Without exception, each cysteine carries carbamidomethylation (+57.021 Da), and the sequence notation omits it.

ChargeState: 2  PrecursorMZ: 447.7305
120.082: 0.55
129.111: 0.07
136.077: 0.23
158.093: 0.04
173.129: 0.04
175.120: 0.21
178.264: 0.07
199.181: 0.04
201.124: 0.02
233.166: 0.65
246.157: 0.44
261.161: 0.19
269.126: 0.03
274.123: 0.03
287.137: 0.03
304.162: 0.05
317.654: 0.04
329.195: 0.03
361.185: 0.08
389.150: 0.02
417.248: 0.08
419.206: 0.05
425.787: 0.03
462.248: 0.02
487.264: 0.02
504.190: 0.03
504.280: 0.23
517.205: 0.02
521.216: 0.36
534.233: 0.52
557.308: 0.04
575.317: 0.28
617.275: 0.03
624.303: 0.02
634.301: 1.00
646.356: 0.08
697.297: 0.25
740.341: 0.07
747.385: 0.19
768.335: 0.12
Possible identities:
1. FLLCDAR 99%
Molecular formula: C39H63N11O11S
Explained intensity: 61%
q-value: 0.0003
Residues the ladder does not order: none
Interpreted peaks:
634.301,y5
233.166,a2
120.082,Imm-F
246.157,y2
521.216,y4
175.120,y1
747.385,y6
261.161,b2
361.185,y3
317.654,y5(2+)
158.093,y1-NH3
504.190,y4-NH3
617.275,y5-NH3
274.123,internal LC
389.150,internal LCD
Probably mixed in: RFDDYAASLER (3+, m/z 448.22): y2 304.162, y3 417.248, b3 419.206, y4 504.280, b4 534.233, y5 575.317, y6 646.356, b5 697.297, b6 768.335

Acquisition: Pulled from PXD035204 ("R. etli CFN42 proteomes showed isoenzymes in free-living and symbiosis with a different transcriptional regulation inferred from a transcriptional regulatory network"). The sample was sourced from Rhizobium etli CFN 42. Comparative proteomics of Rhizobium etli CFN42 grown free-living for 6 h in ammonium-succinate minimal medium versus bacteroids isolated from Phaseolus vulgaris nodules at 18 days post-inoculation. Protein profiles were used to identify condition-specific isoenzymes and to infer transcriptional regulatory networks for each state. Sample details: strain: CFN42; material: bacteroids from root nodules; setting: symbiosis with Phaseolus vulgaris; time: 18 days post-inoculation. Peptides were produced with trypsin as the protease. Fragmentation by HCD; spectra measured on LTQ.